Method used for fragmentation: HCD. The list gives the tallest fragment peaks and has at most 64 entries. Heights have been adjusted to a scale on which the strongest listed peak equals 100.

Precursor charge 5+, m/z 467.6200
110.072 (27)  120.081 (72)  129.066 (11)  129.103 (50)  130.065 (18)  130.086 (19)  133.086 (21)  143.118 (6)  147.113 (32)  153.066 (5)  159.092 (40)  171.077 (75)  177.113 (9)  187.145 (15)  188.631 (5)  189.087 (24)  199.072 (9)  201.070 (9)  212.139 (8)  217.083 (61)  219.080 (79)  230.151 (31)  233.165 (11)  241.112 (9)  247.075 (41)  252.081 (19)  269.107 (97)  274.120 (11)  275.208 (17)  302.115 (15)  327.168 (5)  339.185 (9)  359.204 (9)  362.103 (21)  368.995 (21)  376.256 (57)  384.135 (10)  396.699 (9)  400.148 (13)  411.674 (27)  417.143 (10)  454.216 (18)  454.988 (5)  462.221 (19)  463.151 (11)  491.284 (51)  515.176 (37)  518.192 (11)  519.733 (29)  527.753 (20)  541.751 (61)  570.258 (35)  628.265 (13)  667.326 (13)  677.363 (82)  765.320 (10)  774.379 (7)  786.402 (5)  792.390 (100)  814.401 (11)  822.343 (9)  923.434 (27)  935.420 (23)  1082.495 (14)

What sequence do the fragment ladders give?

The neutral mass calculated from the precursor m/z 467.6200 and charge 5+ is 2333.064 Da.

The y series goes from the C-terminus, and its starting value is water plus a proton (19.018):
y1 147.113: +128.095 = K
y2 275.208: +128.095 = K
y3 376.256: +101.048 = T
y4 491.284: +115.028 = D
y5 677.363: +186.079 = W
y6 792.390: +115.027 = D
y7 923.434: +131.044 = M
Last y -> MH+ (whole peptide): 1410.64 = a gap (residues unknown)

b series from the N-terminal end, starting value H+ (1.007):
b2 269.107: +268.100 = perhaps H + M (order unknown)
b3 400.148: +131.041 = M
b4 515.176: +115.028 = D
b5 628.265: +113.089 = L/I
b6 765.320: +137.055 = H
b7 822.343: +57.023 = G
b8 935.420: +113.077 = L/I
b9 1082.495: +147.075 = F

b 1082.495 plus y 923.434 differs from the neutral mass plus two protons by 329.15 = a gap (residues unknown)

From these steps alone: (268.100 Da)MDLHGLF(329.15 Da)MDWDTKK. Leu and Ile weigh the same, so both are written L.

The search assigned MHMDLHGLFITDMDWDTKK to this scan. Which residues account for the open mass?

MH weighs 268.099, for the gap of 268.100.
ITD weighs 329.159, for the gap of 329.15.
Peptide mass: 2333.064 Da (calculated).

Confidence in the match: firm, 99%
Peak assignments: 110.072 = H immonium; 120.081 = F immonium; 129.103 = y1-18; 130.086 = y1-17; 147.113 = y1; 159.092 = W immonium; 188.631 = y3^2; 189.087 = internal TD-28; 199.072 = internal TD-18; 212.139 = internal TK-18; 217.083 = internal TD; 219.080 = internal MD-28; 230.151 = internal TK; 241.112 = a2; 247.075 = internal MD; 269.107 = b2; 274.120 = internal DW-28; 275.208 = y2; 302.115 = internal DW; 339.185 = y5^2; 362.103 = internal DMD; 376.256 = y3; 384.135 = internal HMD; 396.699 = y6^2; 400.148 = b3; 411.674 = b7^2; 417.143 = internal DWD; 462.221 = y7^2; 463.151 = internal TDMD; 491.284 = y4; 515.176 = b4; 518.192 = internal DWDT; 519.733 = y8^2; 541.751 = b9^2; 570.258 = y9^2; 628.265 = b5; 677.363 = y5; 765.320 = b6; 774.379 = y6-18; 792.390 = y6; 822.343 = b7; 923.434 = y7; 935.420 = b8; 1082.495 = b9